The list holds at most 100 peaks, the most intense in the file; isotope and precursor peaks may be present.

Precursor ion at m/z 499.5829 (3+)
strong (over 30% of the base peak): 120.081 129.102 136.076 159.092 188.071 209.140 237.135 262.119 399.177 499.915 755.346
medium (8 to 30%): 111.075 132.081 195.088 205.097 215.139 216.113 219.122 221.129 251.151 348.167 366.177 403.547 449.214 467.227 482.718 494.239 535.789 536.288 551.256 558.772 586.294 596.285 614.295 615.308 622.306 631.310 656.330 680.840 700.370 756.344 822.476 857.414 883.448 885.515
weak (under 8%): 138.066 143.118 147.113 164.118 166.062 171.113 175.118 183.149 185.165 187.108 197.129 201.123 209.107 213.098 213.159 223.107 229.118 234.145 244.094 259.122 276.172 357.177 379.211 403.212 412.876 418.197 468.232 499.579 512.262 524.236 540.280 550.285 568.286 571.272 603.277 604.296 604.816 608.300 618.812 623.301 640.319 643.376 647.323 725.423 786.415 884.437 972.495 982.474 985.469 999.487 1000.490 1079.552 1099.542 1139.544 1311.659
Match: HVETFKDQIHGW (99%)
PTMs: none
Calculated monoisotopic mass: 1495.7208 Da
Error: +4.0 ppm
Matched intensity: 49%
Cleavages seen: 10 of 11
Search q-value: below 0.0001
Source protein: Dienelactone hydrolase domain-containing protein (SMACR_05023, A0A8S9A2Q1)
Protein positions: 291-302
Protein's organism: Sordaria macrospora
Precursor neutral mass: 1495.727 Da
Specificity: one end was not made by the enzyme
Stretches of unproven order: H1-V2
Fragment annotation: 205.097: y1 | 262.119: y2 | 399.177: y3 | 512.262: y4 | 640.319: y5 | 755.346: y6 | 883.448: y7 | 237.135: b2 | 366.177: b3 | 467.227: b4 | 614.295: b5 | 857.414: b7 | 985.469: b8 | 623.301: y5-NH3 | 219.122: b2-H2O | 348.167: b3-H2O | 449.214: b4-H2O | 596.285: b5-H2O | 209.140: a2 | 499.579: prec^3 | 195.088: int. HG | 201.123: int. VE-CO | 229.118: int. VE | 244.094: int. DQ | 251.151: int. IH | 276.172: int. FK | 357.177: int. DQI | 379.211: int. QIH | 494.239: int. DQIH | 120.081: imm F | 159.092: imm W | 468.232: b4 isotope | 756.344: y6 isotope

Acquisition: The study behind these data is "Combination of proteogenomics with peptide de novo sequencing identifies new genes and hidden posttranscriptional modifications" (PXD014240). Source species: Sordaria macrospora. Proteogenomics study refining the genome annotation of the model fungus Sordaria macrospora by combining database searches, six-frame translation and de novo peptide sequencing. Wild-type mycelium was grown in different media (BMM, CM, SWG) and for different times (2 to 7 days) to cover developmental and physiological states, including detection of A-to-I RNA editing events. Experimental condition: strain: R19027 (wild type); genotype: wild type; genome: PRJNA391581; material: mycelium; time: 7 days; medium: BMM liquid medium; method: trypsin digestion, pH 8. Digestion protease: trypsin.